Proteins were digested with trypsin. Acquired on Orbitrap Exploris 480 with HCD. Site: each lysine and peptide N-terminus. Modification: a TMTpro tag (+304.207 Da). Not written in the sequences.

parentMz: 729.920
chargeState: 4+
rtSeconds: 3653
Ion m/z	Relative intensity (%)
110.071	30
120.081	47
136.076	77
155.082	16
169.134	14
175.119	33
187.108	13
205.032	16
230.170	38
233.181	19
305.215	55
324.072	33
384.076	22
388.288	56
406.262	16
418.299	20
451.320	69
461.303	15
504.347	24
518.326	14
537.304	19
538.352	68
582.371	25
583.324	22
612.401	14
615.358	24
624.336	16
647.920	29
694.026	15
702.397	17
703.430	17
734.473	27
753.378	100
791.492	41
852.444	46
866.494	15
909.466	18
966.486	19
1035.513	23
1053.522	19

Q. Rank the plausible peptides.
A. TMSEVGGSVEDLIAKGPVSK
Estimated probability: 99%

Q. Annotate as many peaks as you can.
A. 155.082 [internal GP]; 187.108 [internal SV]; 305.215 [cleaved tag]; 406.262 [b1]; 451.320 [y1]; 504.347 [internal AK]; 537.304 [b2]; 538.352 [y2]; 612.401 [y6²⁺]; 624.336 [b3]; 647.920 [y7²⁺]; 734.473 [y4]; 753.378 [b4]; 791.492 [y5]; 852.444 [b5]; 909.466 [b6]; 966.486 [b7]; 1035.513 [b8-H2O]; 1053.522 [b8]